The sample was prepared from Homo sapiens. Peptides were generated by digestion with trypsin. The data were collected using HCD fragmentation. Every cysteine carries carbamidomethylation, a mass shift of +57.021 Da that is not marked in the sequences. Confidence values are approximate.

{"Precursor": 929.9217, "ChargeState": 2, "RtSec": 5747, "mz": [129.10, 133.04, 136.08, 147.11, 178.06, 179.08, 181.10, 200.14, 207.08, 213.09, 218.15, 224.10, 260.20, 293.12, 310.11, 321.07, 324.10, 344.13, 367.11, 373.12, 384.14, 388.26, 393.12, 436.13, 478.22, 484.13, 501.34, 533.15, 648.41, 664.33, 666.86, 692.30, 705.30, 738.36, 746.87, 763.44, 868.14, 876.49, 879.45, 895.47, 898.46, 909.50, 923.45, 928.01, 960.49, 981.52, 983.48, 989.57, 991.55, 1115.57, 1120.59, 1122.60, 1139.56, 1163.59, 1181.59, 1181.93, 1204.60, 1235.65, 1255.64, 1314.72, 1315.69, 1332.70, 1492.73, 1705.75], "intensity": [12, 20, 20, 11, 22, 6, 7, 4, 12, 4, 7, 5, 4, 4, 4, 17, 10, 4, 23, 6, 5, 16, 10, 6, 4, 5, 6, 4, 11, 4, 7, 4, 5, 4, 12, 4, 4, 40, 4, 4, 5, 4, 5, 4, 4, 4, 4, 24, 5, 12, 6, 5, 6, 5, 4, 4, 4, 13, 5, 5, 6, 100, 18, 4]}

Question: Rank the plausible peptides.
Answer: (+43.01)-YCCPDMINNFLGLAK [99%]

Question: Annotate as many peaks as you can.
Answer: y1-H2O (129.10); imm. C(cam) (133.04); imm. Y (136.08); y1 (147.11); a1 (179.08); y2-H2O (200.14); b1 (207.08); internal PD (213.09); y2 (218.15); internal CC (321.07); internal PDM (344.13); b2 (367.11); internal CPD (373.12); y4 (388.26); y5 (501.34); internal CCPD (533.15); y6 (648.41); y12++ (666.86); y13-NH3++ (738.36); y13++ (746.87); y8 (876.49); y9 (989.57); y11 (1235.65); y12 (1332.70); y13 (1492.73)

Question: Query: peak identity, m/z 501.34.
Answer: m/z 501.34 is labelled y5, which refers to the last 5 residues (LGLAK), charge 1+.